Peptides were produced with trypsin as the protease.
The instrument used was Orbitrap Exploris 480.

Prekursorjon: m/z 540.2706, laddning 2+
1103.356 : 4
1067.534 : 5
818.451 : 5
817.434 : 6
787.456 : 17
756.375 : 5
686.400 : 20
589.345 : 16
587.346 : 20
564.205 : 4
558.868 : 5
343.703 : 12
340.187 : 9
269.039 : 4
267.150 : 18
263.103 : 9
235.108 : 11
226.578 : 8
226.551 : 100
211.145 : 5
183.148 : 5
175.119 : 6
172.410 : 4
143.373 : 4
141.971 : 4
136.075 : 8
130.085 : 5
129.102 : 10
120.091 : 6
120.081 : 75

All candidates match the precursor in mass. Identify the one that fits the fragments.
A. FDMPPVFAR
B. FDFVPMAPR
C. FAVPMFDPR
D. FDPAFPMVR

The answer is A. Compare the matched b and y ions: 6 for A, 3 for B, 1 for C and 3 for D.

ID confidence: firm
Peak labels: 120.081 [imm F], 175.119 [y1+], 235.108 [a2+], 263.103 [b2+], 343.703 [y6++], 589.345 [y5+], 686.400 [y6+], 817.434 [y7+]